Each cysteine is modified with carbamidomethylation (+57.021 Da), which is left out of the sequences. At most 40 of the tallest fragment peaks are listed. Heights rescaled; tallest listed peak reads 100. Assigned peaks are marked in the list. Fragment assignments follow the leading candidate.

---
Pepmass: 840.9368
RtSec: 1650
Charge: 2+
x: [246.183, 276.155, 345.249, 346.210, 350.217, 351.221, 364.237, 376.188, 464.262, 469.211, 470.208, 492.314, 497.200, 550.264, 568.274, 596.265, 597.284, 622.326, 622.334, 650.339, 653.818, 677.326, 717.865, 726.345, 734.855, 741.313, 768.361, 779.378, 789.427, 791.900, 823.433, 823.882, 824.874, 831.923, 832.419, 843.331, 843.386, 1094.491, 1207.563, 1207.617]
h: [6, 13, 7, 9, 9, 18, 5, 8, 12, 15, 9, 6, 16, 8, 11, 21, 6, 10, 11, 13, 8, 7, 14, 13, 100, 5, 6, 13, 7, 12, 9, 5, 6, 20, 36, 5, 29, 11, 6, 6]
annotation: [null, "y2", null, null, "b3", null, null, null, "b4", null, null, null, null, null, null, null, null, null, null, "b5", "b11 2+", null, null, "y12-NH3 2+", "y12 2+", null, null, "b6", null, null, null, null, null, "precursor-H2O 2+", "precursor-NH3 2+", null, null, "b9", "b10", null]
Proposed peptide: VIHNWEEEGIVVEK 45% / VLHNWEEEGIVVEK 45%
Measured neutral mass: 1679.859 Da

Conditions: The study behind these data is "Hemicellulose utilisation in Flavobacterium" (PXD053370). Species: Flavobacterium sp. F52. Sample conditions: strain: DSM2064 (UW101); material: whole cells; medium: minimal A medium with glucose. Protease: trypsin. The mass spectrometer used for acquisition was Orbitrap Fusion.